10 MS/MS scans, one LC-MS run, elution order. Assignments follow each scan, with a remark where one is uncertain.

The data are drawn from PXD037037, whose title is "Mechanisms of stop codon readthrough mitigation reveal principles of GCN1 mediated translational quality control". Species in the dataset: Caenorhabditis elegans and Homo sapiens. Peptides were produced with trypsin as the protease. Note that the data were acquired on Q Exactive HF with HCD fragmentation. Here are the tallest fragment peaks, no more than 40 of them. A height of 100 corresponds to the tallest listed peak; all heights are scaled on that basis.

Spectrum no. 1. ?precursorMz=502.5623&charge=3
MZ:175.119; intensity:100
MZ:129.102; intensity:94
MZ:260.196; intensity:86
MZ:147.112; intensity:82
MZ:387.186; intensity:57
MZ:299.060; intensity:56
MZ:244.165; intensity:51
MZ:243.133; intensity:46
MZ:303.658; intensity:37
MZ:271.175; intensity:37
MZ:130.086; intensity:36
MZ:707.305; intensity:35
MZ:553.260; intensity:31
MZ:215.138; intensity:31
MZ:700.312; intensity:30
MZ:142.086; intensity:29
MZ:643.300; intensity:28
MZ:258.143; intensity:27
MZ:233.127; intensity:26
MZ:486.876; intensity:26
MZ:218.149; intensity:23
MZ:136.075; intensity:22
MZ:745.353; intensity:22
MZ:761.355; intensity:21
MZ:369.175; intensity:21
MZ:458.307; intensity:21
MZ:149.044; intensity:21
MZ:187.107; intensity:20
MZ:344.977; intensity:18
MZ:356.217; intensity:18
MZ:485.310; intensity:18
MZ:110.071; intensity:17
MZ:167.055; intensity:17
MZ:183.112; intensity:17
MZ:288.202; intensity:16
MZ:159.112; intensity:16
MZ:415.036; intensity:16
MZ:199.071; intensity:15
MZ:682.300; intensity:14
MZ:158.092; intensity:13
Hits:
* K(+58.01)AEPSEVDM(+15.99)NSPK (75%)
Fragment matches: {"y1-H2O": 129.102, "y1-NH3": 130.086, "y1": 147.112, "a1": 159.112, "y2": 244.165, "b2": 258.143, "b3-H2O": 369.175, "b3": 387.186, "b5-H2O": 553.260, "y6-CH4SO": 643.300, "b6-H2O": 682.300, "b6": 700.312, "y6": 707.305}

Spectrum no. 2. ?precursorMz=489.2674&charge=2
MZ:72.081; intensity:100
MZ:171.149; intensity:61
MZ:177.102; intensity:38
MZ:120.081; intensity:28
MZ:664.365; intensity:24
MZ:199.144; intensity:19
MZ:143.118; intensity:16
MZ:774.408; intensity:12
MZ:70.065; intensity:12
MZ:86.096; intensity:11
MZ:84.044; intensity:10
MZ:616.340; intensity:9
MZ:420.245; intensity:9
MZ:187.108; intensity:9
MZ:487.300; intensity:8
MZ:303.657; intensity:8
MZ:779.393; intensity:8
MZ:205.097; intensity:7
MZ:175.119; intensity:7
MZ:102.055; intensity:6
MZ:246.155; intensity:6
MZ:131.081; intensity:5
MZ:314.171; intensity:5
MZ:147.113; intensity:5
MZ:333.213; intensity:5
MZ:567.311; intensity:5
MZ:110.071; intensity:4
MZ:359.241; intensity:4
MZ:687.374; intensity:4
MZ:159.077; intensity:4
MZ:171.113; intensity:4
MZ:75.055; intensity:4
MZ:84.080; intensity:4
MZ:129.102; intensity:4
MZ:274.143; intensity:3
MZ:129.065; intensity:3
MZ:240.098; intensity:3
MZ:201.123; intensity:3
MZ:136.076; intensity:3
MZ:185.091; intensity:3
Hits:
* VVDPFSK(+58.01)K (75%)
Fragment matches: {"immonium P": 70.065, "immonium V": 72.081, "immonium K-NH3": 84.080, "immonium F": 120.081, "y1-H2O": 129.102, "y1": 147.113, "a2": 171.149, "b2": 199.144, "b3": 314.171, "y2": 333.213, "y3": 420.245, "y4": 567.311, "y5": 664.365, "y6": 779.393}

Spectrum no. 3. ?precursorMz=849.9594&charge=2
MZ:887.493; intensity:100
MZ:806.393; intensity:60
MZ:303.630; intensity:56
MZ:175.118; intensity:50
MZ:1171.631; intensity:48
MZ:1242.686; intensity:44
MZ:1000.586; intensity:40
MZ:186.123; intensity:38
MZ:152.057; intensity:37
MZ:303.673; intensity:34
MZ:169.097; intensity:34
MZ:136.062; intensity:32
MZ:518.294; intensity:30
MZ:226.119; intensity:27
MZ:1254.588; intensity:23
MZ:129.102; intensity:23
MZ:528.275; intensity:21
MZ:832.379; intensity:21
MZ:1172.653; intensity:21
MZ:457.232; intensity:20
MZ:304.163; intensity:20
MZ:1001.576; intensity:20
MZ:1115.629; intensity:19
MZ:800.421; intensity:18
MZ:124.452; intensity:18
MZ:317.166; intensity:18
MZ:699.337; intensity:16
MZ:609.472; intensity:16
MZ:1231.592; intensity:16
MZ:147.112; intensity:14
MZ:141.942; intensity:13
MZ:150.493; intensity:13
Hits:
* VNGK(+58.01)AGNLGGGVVTIER (70%)
Fragment matches: {"y1": 175.118, "a2": 186.123, "y2": 304.163, "b4": 457.232, "y4": 518.294, "b5": 528.275, "b7": 699.337, "y16(2+)": 800.421, "y9": 887.493, "y10": 1000.586, "y12": 1171.631, "y13": 1242.686}

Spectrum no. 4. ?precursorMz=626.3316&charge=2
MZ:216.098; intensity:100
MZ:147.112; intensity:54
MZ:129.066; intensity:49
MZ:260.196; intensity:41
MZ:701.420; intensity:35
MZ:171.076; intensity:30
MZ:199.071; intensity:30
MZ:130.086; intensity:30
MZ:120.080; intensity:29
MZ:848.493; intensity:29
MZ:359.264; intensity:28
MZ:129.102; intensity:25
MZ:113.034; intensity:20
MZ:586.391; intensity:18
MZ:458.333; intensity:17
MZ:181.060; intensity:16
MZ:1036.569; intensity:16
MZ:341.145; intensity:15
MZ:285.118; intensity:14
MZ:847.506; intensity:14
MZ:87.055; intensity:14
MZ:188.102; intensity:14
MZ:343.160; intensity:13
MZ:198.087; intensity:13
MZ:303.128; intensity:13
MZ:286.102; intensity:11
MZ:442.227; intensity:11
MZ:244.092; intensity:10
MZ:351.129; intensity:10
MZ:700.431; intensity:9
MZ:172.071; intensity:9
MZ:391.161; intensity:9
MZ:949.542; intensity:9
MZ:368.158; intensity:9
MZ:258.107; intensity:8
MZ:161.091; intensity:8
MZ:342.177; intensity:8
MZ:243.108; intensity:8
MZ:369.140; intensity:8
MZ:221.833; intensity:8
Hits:
* TNSTFN(+0.98)QVVLK (95%)
Precursor mass error: -1.6 ppm
Fragment matches: {"immonium N": 87.055, "immonium F": 120.080, "y1-H2O": 129.102, "y1-NH3": 130.086, "y1": 147.112, "a2": 188.102, "b2-H2O": 198.087, "b2-NH3": 199.071, "b2": 216.098, "int. N(+0.98)Q": 244.092, "y2": 260.196, "b3-H2O": 285.118, "b3-NH3": 286.102, "b3": 303.128, "int. N(+0.98)QV": 343.160, "y3": 359.264, "int. FN(+0.98)Q": 391.161, "int. N(+0.98)QVV": 442.227, "y4": 458.333, "y5": 586.391, "y6": 701.420, "y7": 848.493, "y8": 949.542, "y9": 1036.569}

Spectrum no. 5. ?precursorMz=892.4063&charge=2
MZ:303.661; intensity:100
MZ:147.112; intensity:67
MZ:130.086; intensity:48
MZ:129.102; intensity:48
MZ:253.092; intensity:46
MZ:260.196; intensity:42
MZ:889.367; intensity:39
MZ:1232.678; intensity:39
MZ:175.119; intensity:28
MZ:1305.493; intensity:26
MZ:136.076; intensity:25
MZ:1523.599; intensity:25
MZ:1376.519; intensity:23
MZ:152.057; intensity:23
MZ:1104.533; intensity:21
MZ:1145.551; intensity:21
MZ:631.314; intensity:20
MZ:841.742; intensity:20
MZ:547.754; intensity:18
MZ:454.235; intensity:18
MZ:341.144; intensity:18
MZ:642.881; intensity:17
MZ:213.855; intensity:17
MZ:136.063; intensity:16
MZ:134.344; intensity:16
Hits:
* MVREEEDWDDAFIK at M+1 (90%)
Fragment matches: {"y1-H2O": 129.102, "y1-NH3": 130.086, "y1": 147.112, "y2": 260.196, "b7": 889.367, "b10": 1305.493, "b11": 1376.519, "b12": 1523.599}

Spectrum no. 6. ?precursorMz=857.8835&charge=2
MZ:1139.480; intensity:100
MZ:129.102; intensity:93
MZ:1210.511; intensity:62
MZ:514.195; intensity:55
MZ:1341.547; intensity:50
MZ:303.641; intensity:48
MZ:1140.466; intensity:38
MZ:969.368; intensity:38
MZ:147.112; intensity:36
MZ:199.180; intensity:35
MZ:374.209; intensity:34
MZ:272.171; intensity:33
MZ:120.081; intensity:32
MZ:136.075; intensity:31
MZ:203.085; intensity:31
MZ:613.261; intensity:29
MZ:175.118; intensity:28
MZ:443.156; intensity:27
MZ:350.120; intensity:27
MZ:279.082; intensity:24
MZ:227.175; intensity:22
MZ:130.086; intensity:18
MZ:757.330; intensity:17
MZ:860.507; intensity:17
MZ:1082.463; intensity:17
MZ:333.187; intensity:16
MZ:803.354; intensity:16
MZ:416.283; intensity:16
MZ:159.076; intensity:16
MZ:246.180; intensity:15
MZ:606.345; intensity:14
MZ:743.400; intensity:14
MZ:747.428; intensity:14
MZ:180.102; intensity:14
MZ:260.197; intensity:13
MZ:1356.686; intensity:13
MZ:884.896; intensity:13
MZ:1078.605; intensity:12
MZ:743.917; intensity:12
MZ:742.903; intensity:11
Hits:
* LLM(+15.99)MAGID(-18.01)DC(+57.02)YTSAR (45%)
* LLM(+15.99)MAGIDD(-18.01)C(+57.02)YTSAR (45%)
Fragment matches, taking the likeliest candidate: {"immonium Y": 136.075, "y1": 175.118, "a2": 199.180, "b2": 227.175, "y3": 333.187, "int. M(+15.99)MA": 350.120, "b3": 374.209, "y6": 757.330, "y8": 969.368, "y9": 1082.463, "y10": 1139.480, "y11": 1210.511, "y12": 1341.547}

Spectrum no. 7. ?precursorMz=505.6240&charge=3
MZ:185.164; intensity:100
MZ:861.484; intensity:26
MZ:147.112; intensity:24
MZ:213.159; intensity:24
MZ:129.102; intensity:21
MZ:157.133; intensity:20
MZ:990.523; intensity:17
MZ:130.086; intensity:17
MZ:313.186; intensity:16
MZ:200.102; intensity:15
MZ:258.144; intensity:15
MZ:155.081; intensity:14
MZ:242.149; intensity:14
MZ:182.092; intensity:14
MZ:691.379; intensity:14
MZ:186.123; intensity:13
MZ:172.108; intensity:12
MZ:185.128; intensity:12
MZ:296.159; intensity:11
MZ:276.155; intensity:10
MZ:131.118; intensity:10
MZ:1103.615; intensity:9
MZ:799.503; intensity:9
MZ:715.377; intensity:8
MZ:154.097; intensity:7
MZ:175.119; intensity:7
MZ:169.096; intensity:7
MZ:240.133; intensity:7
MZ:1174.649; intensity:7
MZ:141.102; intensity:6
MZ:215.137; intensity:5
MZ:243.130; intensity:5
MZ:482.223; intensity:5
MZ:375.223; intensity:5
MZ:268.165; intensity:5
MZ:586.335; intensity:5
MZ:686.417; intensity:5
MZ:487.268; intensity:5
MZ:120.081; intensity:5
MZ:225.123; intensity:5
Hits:
* VLQALEGLK(+57.02)MVEK (75%)
Fragment matches: {"y1-H2O": 129.102, "y1-NH3": 130.086, "y1": 147.112, "int. AL-CO": 157.133, "int. QA-CO": 172.108, "int. AL": 185.128, "a2": 185.164, "int. QA": 200.102, "b2": 213.159, "int. LQ": 242.149, "y2-H2O": 258.144, "y2": 276.155, "int. LQA": 313.186, "y3": 375.223, "int. GLK(+57.02)M": 487.268, "y5": 691.379, "y7": 861.484, "y8": 990.523, "y9": 1103.615, "y10": 1174.649}

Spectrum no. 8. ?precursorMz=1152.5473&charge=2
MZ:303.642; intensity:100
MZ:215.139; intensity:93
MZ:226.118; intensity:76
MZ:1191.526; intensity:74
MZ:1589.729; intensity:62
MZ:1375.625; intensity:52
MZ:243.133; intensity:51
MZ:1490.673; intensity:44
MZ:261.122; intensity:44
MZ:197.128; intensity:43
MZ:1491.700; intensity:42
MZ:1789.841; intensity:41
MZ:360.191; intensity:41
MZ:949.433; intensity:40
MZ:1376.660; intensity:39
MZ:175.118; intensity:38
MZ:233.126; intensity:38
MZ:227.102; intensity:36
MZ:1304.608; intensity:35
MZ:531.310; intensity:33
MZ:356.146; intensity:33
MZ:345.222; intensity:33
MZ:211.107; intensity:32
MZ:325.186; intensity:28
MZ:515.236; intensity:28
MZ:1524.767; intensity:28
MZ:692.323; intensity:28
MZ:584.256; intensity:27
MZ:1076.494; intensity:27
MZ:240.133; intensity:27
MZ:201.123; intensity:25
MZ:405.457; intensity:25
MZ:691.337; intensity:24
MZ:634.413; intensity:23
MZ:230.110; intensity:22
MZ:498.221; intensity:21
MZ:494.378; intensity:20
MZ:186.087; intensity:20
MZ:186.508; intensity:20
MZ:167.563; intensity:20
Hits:
* ESLNASIVDAIN(+0.98)QAADC(+57.02)WGIR (90%)
Precursor mass error: -2.2 ppm
Fragment matches: {"y1": 175.118, "y3": 345.222, "b5-NH3": 498.221, "b5": 515.236, "y4": 531.310, "b6-H2O": 584.256, "y5": 691.337, "y9": 1076.494, "y10": 1191.526, "y11": 1304.608, "y12": 1375.625, "y13": 1490.673, "y14": 1589.729, "y16": 1789.841}

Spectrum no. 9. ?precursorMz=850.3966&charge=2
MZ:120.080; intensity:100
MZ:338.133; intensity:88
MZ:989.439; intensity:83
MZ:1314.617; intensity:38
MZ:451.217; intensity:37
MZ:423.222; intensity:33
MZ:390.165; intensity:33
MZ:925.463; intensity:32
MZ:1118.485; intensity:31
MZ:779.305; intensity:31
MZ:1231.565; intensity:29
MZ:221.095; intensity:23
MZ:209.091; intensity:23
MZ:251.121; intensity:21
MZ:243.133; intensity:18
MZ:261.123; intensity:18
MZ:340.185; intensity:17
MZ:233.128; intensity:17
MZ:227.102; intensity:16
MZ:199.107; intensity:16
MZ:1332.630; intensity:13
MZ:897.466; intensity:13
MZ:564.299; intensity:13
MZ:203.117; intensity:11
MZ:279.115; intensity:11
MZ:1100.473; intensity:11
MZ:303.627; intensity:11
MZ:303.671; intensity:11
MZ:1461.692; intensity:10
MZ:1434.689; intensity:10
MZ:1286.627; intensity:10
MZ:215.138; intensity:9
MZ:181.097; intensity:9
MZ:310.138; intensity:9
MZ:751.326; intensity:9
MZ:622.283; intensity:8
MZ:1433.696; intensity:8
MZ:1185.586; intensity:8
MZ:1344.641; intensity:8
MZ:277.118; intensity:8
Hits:
* EPELLEPIPYEFMA with a sodium ion in place of a proton (+21.982 Da) (unlocalised) (90%)
Fragment matches: {"immonium F": 120.080, "a2": 199.107, "b2-H2O": 209.091, "int. EL-CO": 215.138, "y2": 221.095, "b2": 227.102, "int. PY-CO": 233.128, "int. EL": 243.133, "int. FM-CO": 251.121, "int. PY": 261.123, "int. FM": 279.115, "b3-H2O": 338.133, "int. PEL": 340.185, "b4-H2O": 451.217, "b5-H2O": 564.299, "int. PIPYE(+21.98)": 622.283, "y6": 779.305, "y8": 989.439, "y9-H2O": 1100.473, "y9": 1118.485, "y10": 1231.565, "b11-H2O": 1314.617, "b11": 1332.630, "y11": 1344.641, "b12-H2O": 1461.692}

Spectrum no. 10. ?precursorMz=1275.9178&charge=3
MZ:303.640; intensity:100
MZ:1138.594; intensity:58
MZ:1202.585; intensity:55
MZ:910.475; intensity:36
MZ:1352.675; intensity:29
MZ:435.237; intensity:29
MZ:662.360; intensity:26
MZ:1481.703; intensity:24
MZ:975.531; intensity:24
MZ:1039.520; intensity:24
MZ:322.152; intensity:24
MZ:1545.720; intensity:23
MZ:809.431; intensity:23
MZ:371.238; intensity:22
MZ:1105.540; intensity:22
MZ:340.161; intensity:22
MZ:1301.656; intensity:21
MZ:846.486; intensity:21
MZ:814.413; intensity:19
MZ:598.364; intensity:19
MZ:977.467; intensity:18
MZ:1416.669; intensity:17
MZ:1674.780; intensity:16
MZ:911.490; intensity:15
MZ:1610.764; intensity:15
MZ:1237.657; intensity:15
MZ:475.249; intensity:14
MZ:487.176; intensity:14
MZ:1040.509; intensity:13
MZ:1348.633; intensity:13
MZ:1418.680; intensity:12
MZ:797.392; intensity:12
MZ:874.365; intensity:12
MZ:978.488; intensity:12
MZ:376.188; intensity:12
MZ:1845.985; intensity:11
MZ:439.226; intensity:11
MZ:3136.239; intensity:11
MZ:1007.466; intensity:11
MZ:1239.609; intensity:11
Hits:
* VFLDPNQYQQDMTNTIQN(+0.98)GAEDVYETFNIIM(+15.99)R at M+1 (65%)
* VFLDPNQYQQDMTN(+0.98)TIQNGAEDVYETFNIIM(+15.99)R at M+1 (15%)
* VFLDPNQYQQDMTNTIQNGAEDVYETFNIIM(+15.99)R at M+2 (5%)
Fragment matches, taking the likeliest candidate: {"y2": 322.152, "int. PNQ": 340.161, "y3-CH4SO": 371.238, "int. FLD": 376.188, "y3": 435.237, "b4": 475.249, "y5-CH4SO": 598.364, "y5": 662.360, "b7-NH3": 797.392, "y6": 809.431, "b7": 814.413, "y7-CH4SO": 846.486, "y7": 910.475, "b8": 977.467, "y8": 1039.520, "b9": 1105.540, "y9": 1202.585, "y10-CH4SO": 1237.657, "y10": 1301.656, "b11": 1348.633, "y11-CH4SO": 1352.675, "y11": 1416.669, "y12": 1545.720}